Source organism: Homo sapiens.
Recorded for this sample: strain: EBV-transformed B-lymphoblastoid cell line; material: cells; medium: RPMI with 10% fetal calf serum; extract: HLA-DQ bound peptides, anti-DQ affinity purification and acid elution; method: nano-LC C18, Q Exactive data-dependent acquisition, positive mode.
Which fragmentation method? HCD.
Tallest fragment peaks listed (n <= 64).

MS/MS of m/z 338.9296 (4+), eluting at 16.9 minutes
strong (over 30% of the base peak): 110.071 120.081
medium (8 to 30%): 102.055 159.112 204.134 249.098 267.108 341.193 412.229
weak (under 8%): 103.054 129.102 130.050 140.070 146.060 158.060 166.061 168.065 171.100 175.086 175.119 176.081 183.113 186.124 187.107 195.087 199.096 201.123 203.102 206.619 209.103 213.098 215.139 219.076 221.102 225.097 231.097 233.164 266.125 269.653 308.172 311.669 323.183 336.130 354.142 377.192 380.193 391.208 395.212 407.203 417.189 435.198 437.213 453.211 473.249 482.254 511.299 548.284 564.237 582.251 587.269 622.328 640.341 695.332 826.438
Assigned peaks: y2 at 204.13 | y3 at 341.19 | y3(2+) at 171.10 | y4 at 412.23 | y4(2+) at 206.62 | y5 at 511.30 | y6 at 640.34 | y8 at 826.44 | y9(2+) at 482.25 | y1-H2O at 129.10 | y2-H2O at 186.12 | y2-NH3 at 187.11 | y3-H2O at 323.18 | y6-H2O at 622.33 | y6-H2O(2+) at 311.67 | y9-H2O(2+) at 473.25 | a2 at 233.16 | int HG at 195.09 | int AH at 209.10 | int HS at 225.10 | int EH-H2O at 249.10 | int AHG at 266.13 | int EH at 267.11 | int VAH at 308.17 | int EHS-H2O at 336.13 | int EHS at 354.14 | int IEH at 380.19 | int EVAH at 437.21 | int EHSV at 453.21 | immonium E at 102.06 | immonium H at 110.07 | immonium F at 120.08
Top hit: FIEHSVEVAHGK
Match confidence: 0.99
Lower-ranked matches: none close
Modifications: none | Chemical formula: C61H93N17O18 | Precursor error: +0.6 ppm | Bond coverage: 7 of 11 | Species: Homo sapiens